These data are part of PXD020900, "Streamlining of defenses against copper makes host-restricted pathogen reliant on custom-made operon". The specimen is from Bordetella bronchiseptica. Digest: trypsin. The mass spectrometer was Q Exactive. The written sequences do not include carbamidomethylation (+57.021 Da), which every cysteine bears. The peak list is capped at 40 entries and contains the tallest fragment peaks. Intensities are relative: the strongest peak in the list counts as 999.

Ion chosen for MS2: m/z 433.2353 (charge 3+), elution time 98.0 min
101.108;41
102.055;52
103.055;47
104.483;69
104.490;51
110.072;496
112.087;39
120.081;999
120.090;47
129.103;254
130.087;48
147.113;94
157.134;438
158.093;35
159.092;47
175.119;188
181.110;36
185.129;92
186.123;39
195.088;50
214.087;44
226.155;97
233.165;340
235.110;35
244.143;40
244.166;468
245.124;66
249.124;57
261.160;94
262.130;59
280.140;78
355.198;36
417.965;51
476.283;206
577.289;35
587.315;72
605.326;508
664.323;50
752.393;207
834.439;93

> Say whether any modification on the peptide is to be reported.
No, none.

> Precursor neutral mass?
Mass (neutral) 1296.684 Da, computed as (m/z − 1.00728) × 3.

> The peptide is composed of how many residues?
13 residues long.

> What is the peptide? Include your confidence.
* ALAAHGISFGEPK [firm, 99%]

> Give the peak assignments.
imm. K (101.108), imm. E (102.055), imm. H (110.072), imm. F (120.081), y1-H2O (129.103), y1-NH3 (130.087), y1 (147.113), a2 (157.134), b2 (185.129), int HG (195.088), y2-H2O (226.155), int SF (235.110), y2 (244.166), int AAH (280.140), y3-H2O (355.198), y12-NH3 2+ (605.326), y6 (664.323), y8 (834.439)

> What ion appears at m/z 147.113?
The peak at m/z 147.113 is the ion y1, which here means the last residue (K), charge 1+.

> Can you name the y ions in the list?
y1, y2, y6 and y8.

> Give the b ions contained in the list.
b2.

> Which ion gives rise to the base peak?
It is imm. F at m/z 120.081: the immonium ion of phenylalanine.